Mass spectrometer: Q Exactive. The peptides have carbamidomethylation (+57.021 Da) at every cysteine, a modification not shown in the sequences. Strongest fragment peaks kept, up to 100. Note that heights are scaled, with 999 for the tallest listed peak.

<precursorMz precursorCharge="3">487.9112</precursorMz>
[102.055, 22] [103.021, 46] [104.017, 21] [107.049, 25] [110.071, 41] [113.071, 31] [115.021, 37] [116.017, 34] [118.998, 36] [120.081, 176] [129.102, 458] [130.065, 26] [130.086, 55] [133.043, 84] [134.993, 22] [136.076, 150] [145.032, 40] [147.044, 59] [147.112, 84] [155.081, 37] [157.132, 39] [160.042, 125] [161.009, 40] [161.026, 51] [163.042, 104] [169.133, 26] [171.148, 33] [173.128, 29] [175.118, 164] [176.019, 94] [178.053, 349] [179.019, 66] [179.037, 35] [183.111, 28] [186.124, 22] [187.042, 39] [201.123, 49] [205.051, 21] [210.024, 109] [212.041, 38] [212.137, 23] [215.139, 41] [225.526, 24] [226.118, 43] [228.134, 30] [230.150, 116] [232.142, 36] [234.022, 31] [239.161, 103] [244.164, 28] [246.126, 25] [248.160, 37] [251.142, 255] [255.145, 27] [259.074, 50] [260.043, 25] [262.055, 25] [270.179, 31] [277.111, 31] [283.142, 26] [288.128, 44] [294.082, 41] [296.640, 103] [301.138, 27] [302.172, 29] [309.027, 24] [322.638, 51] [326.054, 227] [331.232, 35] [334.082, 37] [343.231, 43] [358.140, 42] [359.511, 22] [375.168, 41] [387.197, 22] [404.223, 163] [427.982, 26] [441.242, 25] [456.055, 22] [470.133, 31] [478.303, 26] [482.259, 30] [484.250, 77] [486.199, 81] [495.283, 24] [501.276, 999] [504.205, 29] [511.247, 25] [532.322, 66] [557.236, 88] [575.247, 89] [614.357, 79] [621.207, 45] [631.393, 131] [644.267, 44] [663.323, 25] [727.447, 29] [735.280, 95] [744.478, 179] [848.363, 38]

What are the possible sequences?
EM(+15.99)VQACLLPGATR (confidence 99%)

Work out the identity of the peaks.
501.28: y_5+, 251.14: y_5++, 175.12: y_1+, 404.22: y_4+, 735.28: b_6+, 575.25: b_5+, 557.24: b_5-H2O+, 133.04: imm(C(cam)), 486.20: b_4-H2O+, 614.36: y_6+, 484.25: y_5-NH3+, 259.07: b_2-H2O+, 226.12: int PGA, 358.14: b_3-H2O+, 375.17: int M(+15.99)VQ, 848.36: b_7+, 727.45: y_7+, 504.21: b_4+, 511.25: b_5-CH4SO+, 102.06: a_1+, 387.20: y_4-NH3+

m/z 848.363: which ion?
The ion at m/z 848.363 is b_7+, corresponding to the first 7 residues (EMVQACL), charge 1+.

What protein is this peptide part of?
Small ribosomal subunit protein uS14c (rps14, P56804), residues 85 to 97.

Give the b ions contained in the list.
b4, b5, b6 and b7.